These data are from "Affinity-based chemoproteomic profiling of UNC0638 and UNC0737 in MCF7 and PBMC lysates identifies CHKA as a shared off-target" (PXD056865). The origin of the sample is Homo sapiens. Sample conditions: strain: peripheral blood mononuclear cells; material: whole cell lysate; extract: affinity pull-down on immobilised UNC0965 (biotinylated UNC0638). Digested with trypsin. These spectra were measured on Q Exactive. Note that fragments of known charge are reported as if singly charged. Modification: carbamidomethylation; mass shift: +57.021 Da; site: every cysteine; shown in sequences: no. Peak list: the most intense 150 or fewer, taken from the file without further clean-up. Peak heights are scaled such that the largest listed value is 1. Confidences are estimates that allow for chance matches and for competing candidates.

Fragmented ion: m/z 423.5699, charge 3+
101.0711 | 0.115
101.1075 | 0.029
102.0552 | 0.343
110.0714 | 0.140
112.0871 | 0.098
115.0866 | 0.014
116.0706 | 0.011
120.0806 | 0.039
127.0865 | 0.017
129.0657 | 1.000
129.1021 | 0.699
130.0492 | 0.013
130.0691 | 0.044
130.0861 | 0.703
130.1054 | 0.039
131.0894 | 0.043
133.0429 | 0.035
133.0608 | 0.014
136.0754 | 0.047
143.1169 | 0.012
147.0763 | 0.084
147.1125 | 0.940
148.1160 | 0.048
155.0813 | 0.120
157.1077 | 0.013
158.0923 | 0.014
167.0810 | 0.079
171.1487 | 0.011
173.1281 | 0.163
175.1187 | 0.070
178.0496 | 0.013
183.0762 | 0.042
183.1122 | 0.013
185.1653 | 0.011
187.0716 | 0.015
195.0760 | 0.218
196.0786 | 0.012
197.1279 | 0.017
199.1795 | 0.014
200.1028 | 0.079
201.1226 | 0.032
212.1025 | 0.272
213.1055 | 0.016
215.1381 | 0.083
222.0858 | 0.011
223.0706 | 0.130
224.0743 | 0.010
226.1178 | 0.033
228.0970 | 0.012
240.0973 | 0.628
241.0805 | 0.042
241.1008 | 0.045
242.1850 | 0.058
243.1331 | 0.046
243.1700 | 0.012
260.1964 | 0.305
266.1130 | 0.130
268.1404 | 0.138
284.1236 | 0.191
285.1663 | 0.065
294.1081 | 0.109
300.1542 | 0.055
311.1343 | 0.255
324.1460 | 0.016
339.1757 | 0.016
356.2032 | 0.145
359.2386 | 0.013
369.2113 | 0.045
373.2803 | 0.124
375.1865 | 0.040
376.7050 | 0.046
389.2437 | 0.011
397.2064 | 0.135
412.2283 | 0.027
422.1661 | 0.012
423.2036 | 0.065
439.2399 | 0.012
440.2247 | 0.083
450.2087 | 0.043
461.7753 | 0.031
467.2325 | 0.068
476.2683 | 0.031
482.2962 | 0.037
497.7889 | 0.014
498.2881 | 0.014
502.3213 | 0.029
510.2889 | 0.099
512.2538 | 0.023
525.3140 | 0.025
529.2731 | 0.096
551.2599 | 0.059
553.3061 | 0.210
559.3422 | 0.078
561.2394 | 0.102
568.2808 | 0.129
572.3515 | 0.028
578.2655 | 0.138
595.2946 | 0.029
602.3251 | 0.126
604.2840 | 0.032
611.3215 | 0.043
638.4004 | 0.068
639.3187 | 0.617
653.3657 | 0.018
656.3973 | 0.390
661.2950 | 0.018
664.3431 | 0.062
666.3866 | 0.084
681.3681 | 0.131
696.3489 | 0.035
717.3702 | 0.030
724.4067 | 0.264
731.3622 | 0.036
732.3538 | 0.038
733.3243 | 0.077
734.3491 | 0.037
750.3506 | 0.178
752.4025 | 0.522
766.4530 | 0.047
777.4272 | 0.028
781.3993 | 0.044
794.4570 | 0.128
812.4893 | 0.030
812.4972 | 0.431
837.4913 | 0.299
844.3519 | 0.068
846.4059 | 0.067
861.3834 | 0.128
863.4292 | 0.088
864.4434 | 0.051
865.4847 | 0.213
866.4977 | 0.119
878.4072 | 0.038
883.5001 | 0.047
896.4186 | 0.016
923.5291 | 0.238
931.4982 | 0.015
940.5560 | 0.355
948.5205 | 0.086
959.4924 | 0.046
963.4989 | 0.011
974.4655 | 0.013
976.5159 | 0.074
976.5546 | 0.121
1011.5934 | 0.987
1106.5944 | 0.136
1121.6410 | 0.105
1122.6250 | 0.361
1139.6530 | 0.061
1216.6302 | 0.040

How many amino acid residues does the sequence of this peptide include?
11 residues.

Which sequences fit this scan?
EQAQRPGELLK
Certainty: almost certain
Alternative assignments: nothing close

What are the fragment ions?
* 147.1125 = y1
* 260.1964 = y2
* 373.2803 = y3
* 502.3213 = y4
* 559.3422 = y5
* 656.3973 = y6
* 812.4972 = y7
* 940.5560 = y8
* 1011.5934 = y9
* 1139.6530 = y10
* 896.4186 = b8
* 129.1021 = y1-H2O
* 130.0861 = y1-NH3
* 242.1850 = y2-H2O
* 243.1700 = y2-NH3
* 923.5291 = y8-NH3
* 461.7753 = y8-H2O²⁺
* 497.7889 = y9-NH3²⁺
* 1121.6410 = y10-H2O
* 1122.6250 = y10-NH3
* 240.0973 = b2-H2O
* 241.0805 = b2-NH3
* 311.1343 = b3-H2O
* 595.2946 = b5-H2O
* 750.3506 = b7-NH3
* 375.1865 = b7-H2O²⁺
* 878.4072 = b8-H2O
* 102.0552 = a1
* 127.0865 = int(PG-CO)
* 155.0813 = int(PG)
* 187.0716 = int(GE)
* 200.1028 = int(QA)
* 215.1381 = int(EL-CO)
* 243.1331 = int(EL)
* 266.1130 = int(PGE-H2O)
* 284.1236 = int(PGE)
* 285.1663 = int(QR)
* 300.1542 = int(GEL)
* 356.2032 = int(AQR)
* 397.2064 = int(PGEL)
* 439.2399 = int(QRPG)
* 440.2247 = int(RPGE)
* 510.2889 = int(PGELL)
* 101.0711 = imm Q
* 101.1075 = imm K
* 112.0871 = imm R-NH3
* 131.0894 = y1-NH3 iso1
* 148.1160 = y1 iso1
* 241.1008 = b2-H2O iso1
* 498.2881 = y9-NH3²⁺ iso1

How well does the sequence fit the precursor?
Against the calculated m/z of 423.5701, the error is -0.5 ppm.

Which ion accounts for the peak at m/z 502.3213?
m/z 502.3213, ion y4, the last 4 residues (ELLK), charge 1+.